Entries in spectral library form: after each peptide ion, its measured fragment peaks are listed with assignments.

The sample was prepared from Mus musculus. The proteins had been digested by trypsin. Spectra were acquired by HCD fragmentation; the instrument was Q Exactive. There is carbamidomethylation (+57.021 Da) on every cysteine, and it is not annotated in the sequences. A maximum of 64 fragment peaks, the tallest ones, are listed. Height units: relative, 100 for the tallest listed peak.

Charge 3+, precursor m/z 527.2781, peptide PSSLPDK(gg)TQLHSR
110.071 <28> [imm. H]
115.050 <2>
120.080 <8>
129.102 <10>
130.050 <3>
130.086 <2>
133.043 <3>
136.075 <7>
141.102 <2>
147.112 <8>
157.061 <2> [internal-SS-H2O]
157.097 <24> [a2+]
159.076 <3>
167.081 <6> [b2-H2O+]
173.128 <12>
175.071 <11> [internal-SS]
175.119 <14> [y1+]
185.092 <14> [b2+]
199.179 <2>
213.087 <2> [internal-PD]
216.098 <2>
226.118 <3>
230.114 <3> [internal-TQ]
235.118 <3>
248.159 <6>
254.113 <17> [b3-H2O+]
262.151 <15> [y2+]
270.145 <3>
272.123 <14> [b3+]
272.171 <7>
339.203 <3>
357.211 <9> [a4+]
367.198 <6> [b4-H2O+]
385.208 <6> [b4+]
399.210 <28> [y3+]
455.225 <9> [internal-PDK(gg)]
492.274 <13> [y7++]
512.295 <17> [y4+]
521.276 <3> [prec-H2O+++]
549.787 <6> [y8++]
556.271 <3> [internal-PDK(gg)T]
566.270 <2>
569.800 <7>
589.303 <11> [y9-H2O++]
598.312 <100> [y9++]
623.327 <2> [y5-NH3+]
629.279 <2>
640.353 <11> [y5+]
654.853 <8> [y10++]
680.835 <3>
686.349 <2>
698.372 <8> [y11++]
701.409 <2>
712.829 <3>
724.371 <2> [y6-NH3+]
730.943 <2>
741.401 <19> [y6+]
741.884 <13> [y12++]
797.405 <3>
934.472 <2>
983.537 <5> [y7+]
1098.571 <7> [y8+]
1195.628 <14> [y9+]
1196.614 <6>
Certainty: secure